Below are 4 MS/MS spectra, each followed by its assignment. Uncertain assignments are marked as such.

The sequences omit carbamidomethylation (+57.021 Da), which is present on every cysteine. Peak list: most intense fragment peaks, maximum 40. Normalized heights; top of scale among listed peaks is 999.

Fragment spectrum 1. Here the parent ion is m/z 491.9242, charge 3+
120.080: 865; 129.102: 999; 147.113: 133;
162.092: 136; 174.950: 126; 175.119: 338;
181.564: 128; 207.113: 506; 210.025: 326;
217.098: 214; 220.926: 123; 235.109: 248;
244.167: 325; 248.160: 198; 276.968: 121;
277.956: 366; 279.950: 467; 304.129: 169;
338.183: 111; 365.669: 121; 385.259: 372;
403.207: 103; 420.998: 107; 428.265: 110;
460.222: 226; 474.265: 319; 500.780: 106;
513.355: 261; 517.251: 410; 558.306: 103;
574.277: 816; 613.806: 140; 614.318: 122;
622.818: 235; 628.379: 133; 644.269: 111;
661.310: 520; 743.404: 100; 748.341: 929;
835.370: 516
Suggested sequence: TKEDEKDDKPIR
Match confidence: 90%
Also possible: none
Protein: 26S proteasome regulatory subunit 7 (PSMC2, P35998) | Taxon: Homo sapiens | Observed mass: 1472.751 Da
Assignments:
175.119 → y_1
385.259 → y_3
513.355 → y_4
628.379 → y_5
743.404 → y_6
500.780 → y_8^2
622.818 → y_10^2
613.806 → y_10-H2O^2
Another precursor seems to contribute: FSSSGGGGGGGR/2 at m/z 491.72, with b_2 235.109, y_5 403.207, y_7 517.251, y_8 574.277, y_9 661.310, y_10 748.341, y_11 835.370

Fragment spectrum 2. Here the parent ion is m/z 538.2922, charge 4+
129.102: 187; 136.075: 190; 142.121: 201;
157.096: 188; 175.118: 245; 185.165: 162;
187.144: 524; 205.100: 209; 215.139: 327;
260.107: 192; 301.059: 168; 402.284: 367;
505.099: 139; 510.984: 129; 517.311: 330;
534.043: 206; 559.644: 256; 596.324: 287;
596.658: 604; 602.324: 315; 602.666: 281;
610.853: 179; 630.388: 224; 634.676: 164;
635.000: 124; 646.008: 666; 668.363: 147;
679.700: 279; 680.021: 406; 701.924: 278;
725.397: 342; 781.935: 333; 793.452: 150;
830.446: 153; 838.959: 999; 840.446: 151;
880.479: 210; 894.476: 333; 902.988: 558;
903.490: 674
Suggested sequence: ITMQNLNDRLASYLDKVR
Match confidence: 50%
Also possible: LTMQNLNDRLASYLDKVR (50%)
Observed mass: 2149.140 Da
Assignments for the leading candidate:
175.118 → y_1
402.284 → y_3
517.311 → y_4
630.388 → y_5
793.452 → y_6
880.479 → y_7
610.853 → y_10^2
668.363 → y_11^2
725.397 → y_12^2
781.935 → y_13^2
838.959 → y_14^2
559.644 → y_14^3
902.988 → y_15^2
602.324 → y_15^3
646.008 → y_16^3
679.700 → y_17^3
215.139 → b_2
830.446 → y_14-NH3^2
894.476 → y_15-NH3^2
187.144 → a_2
534.043 → p-NH3^4
260.107 → int. MQ
136.075 → imm(Y)
903.490 → y_15^2 M+1

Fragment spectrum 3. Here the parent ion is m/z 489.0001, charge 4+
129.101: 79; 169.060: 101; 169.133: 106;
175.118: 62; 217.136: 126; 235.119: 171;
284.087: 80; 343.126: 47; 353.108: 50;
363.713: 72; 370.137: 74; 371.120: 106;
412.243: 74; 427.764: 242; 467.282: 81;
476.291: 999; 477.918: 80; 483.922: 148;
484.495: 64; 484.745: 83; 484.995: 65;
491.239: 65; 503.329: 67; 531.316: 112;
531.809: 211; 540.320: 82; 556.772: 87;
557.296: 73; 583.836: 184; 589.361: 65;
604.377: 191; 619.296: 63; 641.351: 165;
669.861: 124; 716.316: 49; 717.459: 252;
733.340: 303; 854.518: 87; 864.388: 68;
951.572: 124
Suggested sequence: QQELKDVGHRDQMAAAR
Match confidence: 60%
Also possible: none
Observed mass: 1951.971 Da
Assignments:
175.118 → y_1
556.772 → y_10^2
484.495 → p-H2O^4
484.745 → p-NH3^4
484.995 → p-NH3^4 M+1

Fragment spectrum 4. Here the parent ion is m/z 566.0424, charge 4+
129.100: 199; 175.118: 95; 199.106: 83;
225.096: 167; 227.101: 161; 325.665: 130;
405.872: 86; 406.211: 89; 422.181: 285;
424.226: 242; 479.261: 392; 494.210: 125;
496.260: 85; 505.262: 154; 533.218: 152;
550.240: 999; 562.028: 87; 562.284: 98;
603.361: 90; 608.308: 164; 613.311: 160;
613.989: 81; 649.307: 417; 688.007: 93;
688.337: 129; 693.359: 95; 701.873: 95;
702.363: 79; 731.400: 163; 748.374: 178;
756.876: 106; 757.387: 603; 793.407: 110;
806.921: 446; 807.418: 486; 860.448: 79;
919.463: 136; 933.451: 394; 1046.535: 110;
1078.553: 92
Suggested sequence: AKSHPEVSIEHLGQVVQCSR
Match confidence: 99%
Also possible: none
Protein: Mucin-5AC (MUC5AC, P98088) | Taxon: Homo sapiens | Observed mass: 2260.140 Da
Assignments:
175.118 → y_1
422.181 → y_3
550.240 → y_4
649.307 → y_5
748.374 → y_6
933.451 → y_8
1046.535 → y_9
756.876 → y_13^2
919.463 → y_16^2
613.311 → y_16^3
688.007 → y_18^3
424.226 → b_4
325.665 → b_6^2
1078.553 → b_10
608.308 → b_11^2
405.872 → b_11^3
693.359 → b_13^2
757.387 → b_14^2
505.262 → b_14^3
806.921 → b_15^2
613.989 → b_17^3
533.218 → y_4-NH3
199.106 → int. PE-CO
225.096 → int. SH
227.101 → int. PE
688.337 → y_18^3 M+1
807.418 → b_15^2 M+1

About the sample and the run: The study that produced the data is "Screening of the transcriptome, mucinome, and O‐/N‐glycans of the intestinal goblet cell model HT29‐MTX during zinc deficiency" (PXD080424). Sample organism: Homo sapiens. The sample was digested using trypsin. Acquisition: HCD on Orbitrap Eclipse.